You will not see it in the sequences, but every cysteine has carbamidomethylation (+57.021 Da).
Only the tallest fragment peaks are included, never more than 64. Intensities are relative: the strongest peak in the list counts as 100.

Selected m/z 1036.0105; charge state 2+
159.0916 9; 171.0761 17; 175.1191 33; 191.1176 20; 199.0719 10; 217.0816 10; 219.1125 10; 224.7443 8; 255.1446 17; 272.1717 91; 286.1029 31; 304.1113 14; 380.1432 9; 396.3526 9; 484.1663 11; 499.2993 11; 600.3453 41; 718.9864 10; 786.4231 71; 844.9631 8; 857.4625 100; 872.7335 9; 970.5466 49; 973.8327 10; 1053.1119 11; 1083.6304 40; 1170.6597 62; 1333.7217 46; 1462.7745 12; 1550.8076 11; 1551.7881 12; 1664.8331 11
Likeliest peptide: FASTDSEYSLLAWTNIPR
Assignment confidence: 80%
Could also be: FASTDSEYSLLAWTNLPR - 15%
Observed mass: 2070.006 Da
What each peak is for the first candidate:
- 159.0916: Imm-W
- 175.1191: y1
- 191.1176: a2
- 199.0719: internal-TD-H2O
- 217.0816: internal-TD
- 219.1125: b2
- 255.1446: y2-NH3
- 272.1717: y2
- 286.1029: internal-STD-H2O
- 304.1113: internal-STD
- 380.1432: internal-SEY
- 499.2993: y4
- 600.3453: y5
- 786.4231: y6
- 857.4625: y7
- 970.5466: y8
- 1083.6304: y9
- 1170.6597: y10
- 1333.7217: y11
- 1462.7745: y12
- 1664.8331: y14

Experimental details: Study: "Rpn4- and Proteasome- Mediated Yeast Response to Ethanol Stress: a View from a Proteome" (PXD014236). Organism: Saccharomyces cerevisiae. Conditions of this sample: medium: YPD. Digestion protease: trypsin. The instrument in this experiment was Q Exactive HF.